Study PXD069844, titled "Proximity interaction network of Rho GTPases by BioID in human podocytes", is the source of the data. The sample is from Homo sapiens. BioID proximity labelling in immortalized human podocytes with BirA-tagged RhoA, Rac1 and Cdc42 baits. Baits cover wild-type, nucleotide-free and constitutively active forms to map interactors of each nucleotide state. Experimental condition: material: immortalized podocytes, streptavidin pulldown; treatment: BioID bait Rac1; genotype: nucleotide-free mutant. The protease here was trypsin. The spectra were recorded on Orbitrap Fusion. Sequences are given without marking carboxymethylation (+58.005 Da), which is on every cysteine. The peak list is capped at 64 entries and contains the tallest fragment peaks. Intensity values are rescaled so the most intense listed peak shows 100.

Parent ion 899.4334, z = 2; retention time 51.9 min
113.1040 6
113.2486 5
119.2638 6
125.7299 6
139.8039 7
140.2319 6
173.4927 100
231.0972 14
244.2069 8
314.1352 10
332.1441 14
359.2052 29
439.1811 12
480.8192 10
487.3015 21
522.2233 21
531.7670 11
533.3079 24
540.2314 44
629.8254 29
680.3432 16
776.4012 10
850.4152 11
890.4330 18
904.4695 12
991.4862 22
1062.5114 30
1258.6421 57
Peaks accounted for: y3+ = 359.2052, y4+ = 487.3015, y7+ = 776.4012, y9+ = 991.4862, y10+ = 1062.5114, y10++ = 531.7670, y12+ = 1258.6421, y12++ = 629.8254, y13++ = 680.3432, b4+ = 439.1811, b5+ = 540.2314, b5-H2O+ = 522.2233, p-H2O++ = 890.4330, internal TE = 231.0972, internal TET-H2O = 314.1352, internal TET = 332.1441
Best hit: (-17.03)-QPTETPVASQSSDKPSR
Match probability: 90%
Could also be: none found
Explained intensity: 64%
From protein: Cell division cycle-associated protein 3 (CDCA3, Q99618)
Position in protein: 157-173
Protein's organism: Homo sapiens
Observed mass: 1796.852 Da